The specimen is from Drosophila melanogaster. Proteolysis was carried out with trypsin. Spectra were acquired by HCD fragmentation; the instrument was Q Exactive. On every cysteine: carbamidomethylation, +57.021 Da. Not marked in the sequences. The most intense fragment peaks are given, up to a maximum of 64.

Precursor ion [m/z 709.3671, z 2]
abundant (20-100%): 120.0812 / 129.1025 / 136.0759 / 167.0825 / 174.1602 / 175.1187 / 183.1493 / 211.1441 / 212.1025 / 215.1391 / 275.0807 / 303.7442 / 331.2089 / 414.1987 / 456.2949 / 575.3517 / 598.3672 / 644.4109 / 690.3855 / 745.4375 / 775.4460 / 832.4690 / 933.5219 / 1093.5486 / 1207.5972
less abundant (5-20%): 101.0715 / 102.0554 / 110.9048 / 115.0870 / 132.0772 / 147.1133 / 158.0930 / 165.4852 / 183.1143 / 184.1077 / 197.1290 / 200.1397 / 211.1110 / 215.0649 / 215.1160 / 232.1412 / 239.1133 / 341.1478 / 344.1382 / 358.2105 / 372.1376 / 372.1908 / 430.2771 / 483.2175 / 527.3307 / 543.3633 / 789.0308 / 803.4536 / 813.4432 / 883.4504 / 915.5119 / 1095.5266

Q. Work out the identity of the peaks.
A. 832.4690 y8, 933.5219 y9, 1093.5486 y10, 1207.5972 y11, 175.1187 y1, 644.4109 y6, 331.2089 y3, 211.1441 b2, 775.4460 y7, 183.1493 a2, 430.2771 y4, 232.1412 y2, 543.3633 y5, 158.0930 y1-NH3, 915.5119 y9-H2O, 215.1160 y2-NH3

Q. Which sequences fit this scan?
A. LPNCTGMTLVVGR
Match confidence: secure
Alternative assignments: -